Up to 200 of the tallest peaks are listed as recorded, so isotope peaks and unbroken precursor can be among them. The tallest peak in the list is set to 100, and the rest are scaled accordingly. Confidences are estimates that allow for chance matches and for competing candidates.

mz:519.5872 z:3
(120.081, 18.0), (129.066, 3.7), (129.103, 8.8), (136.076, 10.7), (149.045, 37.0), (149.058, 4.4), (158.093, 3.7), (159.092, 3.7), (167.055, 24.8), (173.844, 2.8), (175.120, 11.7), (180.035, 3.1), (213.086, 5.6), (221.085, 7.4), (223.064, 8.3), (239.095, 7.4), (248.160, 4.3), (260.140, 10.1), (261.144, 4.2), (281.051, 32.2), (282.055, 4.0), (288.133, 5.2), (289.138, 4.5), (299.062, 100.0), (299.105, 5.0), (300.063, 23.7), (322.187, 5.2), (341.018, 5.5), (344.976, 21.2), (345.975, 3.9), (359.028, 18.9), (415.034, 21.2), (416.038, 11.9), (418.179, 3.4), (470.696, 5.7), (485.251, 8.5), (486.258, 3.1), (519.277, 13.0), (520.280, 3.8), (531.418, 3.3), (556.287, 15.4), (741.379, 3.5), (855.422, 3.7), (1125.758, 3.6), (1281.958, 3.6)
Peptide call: TWETAINNAAYFR (confidence 99%)
Modifications: none | Elemental formula: C71H101N19O21 | Matched intensity: 21% | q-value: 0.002 | Measured neutral mass: 1555.740 Da | Order taken from the database: T1-W2, E3-I6, N8-A9
Peak labels: 120.081: immonium F; 556.287: y4; 175.120: y1; 136.076: immonium Y; 260.140: a2; 485.251: y3; 322.187: y2; 288.133: b2; 261.144: a2 iso1; 159.092: immonium W; 855.422: y7; 158.093: y1-NH3; 741.379: y6; 486.258: y3 iso1

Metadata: Digestion: trypsin. The peptides were measured on Q Exactive HF.